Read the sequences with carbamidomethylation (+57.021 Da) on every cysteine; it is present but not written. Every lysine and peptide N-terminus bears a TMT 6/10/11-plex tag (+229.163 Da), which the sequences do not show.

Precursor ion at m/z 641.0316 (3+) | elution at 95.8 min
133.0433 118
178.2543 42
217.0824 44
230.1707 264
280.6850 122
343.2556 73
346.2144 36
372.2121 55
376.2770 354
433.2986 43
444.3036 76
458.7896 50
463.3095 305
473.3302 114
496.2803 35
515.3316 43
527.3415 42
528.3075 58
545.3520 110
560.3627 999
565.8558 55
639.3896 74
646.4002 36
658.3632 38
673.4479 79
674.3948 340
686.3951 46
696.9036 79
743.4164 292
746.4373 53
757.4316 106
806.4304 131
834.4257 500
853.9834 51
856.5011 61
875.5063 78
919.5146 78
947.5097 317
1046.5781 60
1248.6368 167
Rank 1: LTTECLVSDIPSK
Estimated probability: 99%
Formula: C78[13C]8H147N17[15N]2O27S; Monoisotopic mass: 1920.0644 Da; Share of listed intensity explained: 76%; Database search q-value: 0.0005; Source protein: Chaperonin GroEL (groEL, B8FNT7); Location: 512-524; Protein's organism: Desulfitobacterium hafniense; Residues the ladder does not order: S8-D9
Fragment matches:
133.0433,imm. C(cam)
230.1707,whole tag
280.6850,y3^2
343.2556,b1
376.2770,y1
444.3036,b2
463.3095,y2
527.3415,b3-18
545.3520,b3
560.3627,y3
646.4002,a4
673.4479,y4
674.3948,b4
806.4304,a5
834.4257,b5
875.5063,y6
919.5146,a6
947.5097,b6
1046.5781,b7
1248.6368,b9

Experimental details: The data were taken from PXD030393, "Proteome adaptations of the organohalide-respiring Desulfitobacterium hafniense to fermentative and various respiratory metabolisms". Sample: Desulfitobacterium hafniense DCB-2. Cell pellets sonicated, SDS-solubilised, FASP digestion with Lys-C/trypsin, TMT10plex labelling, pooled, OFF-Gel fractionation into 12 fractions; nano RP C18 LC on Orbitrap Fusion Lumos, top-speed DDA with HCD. Experimental condition: strain: DCB-2; material: cells; extract: OFF-Gel peptide fraction; fraction: 01. Proteins were digested with trypsin. Fragmentation: HCD; instrument: Orbitrap Fusion Lumos.